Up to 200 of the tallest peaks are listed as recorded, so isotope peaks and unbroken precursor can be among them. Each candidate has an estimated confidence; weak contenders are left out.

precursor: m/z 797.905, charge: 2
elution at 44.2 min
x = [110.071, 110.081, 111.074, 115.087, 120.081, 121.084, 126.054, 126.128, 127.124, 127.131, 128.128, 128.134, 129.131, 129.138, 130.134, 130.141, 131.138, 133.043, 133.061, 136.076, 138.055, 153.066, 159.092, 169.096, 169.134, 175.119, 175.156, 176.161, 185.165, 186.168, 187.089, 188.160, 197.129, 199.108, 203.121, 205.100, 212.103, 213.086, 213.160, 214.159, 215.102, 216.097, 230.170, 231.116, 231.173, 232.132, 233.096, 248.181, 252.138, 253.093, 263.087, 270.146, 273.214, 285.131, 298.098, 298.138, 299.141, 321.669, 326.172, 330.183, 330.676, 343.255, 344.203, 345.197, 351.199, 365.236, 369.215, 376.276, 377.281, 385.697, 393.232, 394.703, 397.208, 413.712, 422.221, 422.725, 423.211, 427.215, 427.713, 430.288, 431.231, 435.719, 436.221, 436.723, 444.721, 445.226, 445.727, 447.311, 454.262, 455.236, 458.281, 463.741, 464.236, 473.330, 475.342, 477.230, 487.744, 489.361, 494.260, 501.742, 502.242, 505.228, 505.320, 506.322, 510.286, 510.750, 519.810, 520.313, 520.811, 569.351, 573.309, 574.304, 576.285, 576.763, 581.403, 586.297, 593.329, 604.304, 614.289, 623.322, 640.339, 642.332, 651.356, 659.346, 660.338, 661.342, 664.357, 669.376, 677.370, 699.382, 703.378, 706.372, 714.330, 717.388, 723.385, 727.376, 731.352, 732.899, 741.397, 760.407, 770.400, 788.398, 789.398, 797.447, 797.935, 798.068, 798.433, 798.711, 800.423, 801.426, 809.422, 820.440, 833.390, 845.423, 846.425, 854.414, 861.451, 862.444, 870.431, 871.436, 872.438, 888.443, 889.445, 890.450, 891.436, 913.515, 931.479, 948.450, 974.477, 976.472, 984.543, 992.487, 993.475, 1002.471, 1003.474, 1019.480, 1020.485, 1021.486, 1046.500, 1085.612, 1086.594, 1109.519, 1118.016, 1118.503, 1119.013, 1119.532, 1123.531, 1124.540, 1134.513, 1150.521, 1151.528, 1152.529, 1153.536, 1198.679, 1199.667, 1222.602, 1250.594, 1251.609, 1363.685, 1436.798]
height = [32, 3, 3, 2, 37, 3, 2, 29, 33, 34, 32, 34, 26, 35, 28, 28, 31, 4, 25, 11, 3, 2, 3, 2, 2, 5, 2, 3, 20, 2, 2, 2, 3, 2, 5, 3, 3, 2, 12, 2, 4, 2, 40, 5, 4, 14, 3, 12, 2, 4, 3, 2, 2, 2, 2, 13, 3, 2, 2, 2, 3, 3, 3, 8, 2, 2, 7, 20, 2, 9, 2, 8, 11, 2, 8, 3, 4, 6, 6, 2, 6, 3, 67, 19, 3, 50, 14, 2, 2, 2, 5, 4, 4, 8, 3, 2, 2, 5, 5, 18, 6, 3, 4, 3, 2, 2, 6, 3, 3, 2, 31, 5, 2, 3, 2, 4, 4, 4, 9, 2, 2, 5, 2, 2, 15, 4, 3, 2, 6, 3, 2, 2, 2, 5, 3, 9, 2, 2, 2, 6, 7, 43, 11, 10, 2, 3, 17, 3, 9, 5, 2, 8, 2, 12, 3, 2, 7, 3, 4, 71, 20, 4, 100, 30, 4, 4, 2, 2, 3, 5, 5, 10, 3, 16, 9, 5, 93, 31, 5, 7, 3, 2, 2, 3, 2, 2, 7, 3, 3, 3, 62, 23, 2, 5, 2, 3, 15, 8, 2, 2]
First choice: (tmt)-DLDSQTMMVLVN (99%)
Chemical formula: C64[13C]4H116N15[15N]O23S2; Protein's organism: Homo sapiens; Neutral mass: 1593.795 Da; Peptide ends: one end was not made by the enzyme
Annotation:
133.061 → y1 +N
345.197 → b1 +(tmt)-D
458.281 → b2 +L
573.309 → b3 +D
660.338 → b4 +S
788.398 → b5 +Q
889.445 → b6 +T
1020.485 → b7 +M
1151.528 → b8 +M
1250.594 → b9 +V
1363.685 → b10 +L
215.102 → y2-NH3
642.332 → b4-H2O
871.436 → b6-H2O
1002.471 → b7-H2O
430.288 → a2
760.407 → a5
861.451 → a6
992.487 → a7
1123.531 → a8
1222.602 → a9
185.165 → VL-CO internal
203.121 → MV-CO internal
205.100 → TM-CO internal
213.160 → VL internal
216.097 → SQ internal
231.116 → MV internal
233.096 → TM internal
263.087 → MM internal
230.170 → intact tag
126.128 → reporter ion
127.124 → reporter ion
127.131 → reporter ion
128.128 → reporter ion
128.134 → reporter ion
129.131 → reporter ion
129.138 → reporter ion
130.134 → reporter ion
130.141 → reporter ion
131.138 → reporter ion
186.168 → VL-CO internal 13C
231.173 → intact tag 13C
661.342 → b4 13C
789.398 → b5 13C
872.438 → b6-H2O 13C
890.450 → b6 13C
1003.474 → b7-H2O 13C
1021.486 → b7 13C
1124.540 → a8 13C
1152.529 → b8 13C
1153.536 → b8 13C2

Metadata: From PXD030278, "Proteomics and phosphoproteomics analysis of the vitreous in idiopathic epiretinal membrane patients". Species of origin: Homo sapiens. Cleavage enzyme: trypsin. Instrument and fragmentation method: Orbitrap Exploris 480, HCD.